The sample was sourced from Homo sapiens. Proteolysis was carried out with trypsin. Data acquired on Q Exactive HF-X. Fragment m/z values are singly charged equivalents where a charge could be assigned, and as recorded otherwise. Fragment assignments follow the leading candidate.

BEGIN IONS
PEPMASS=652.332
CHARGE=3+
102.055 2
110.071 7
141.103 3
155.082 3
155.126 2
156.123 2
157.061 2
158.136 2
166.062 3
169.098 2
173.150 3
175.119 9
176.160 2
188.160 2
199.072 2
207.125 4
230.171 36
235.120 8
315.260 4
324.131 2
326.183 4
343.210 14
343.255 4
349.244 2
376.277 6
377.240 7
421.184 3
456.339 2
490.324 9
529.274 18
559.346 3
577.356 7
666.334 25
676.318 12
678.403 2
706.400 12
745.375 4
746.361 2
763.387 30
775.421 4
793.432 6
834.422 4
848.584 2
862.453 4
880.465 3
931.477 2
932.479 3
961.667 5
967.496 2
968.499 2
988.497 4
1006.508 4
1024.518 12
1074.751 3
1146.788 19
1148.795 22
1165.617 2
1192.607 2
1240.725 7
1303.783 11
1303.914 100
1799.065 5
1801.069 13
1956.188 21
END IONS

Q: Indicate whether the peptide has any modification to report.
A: Yes, a TMT 6/10/11-plex tag on the N-terminus.

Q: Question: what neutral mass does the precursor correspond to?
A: Result 1953.974 Da; calc: (m/z − 1.00728) × 3.

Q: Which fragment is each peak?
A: 175.119: y1 | 343.210: y3 | 529.274: y5 | 666.334: y6 | 763.387: y7 | 834.422: y8 | 931.477: y9 | 988.497: y10 | 377.240: b1 | 490.324: b2 | 577.356: b3 | 706.400: b4 | 793.432: b5 | 880.465: b6 | 967.496: b7 | 1024.518: b8 | 1192.607: b10 | 326.183: y3-NH3 | 745.375: y7-H2O | 746.361: y7-NH3 | 559.346: b3-H2O | 775.421: b5-H2O | 862.453: b6-H2O | 1006.508: b8-H2O | 349.244: a1 | 678.403: a4 | 324.131: internal HGE | 421.184: internal PHGE | 102.055: imm E | 110.071: imm H | 230.171: intact tag | 968.499: b7 iso1

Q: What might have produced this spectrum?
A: [+229.1629]-FLSESSSGPAPHGEPAR
Reliability: 99%

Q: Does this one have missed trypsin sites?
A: The peptide contains none.

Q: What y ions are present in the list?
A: y1, y3, y5, y6, y7, y8, y9 and y10.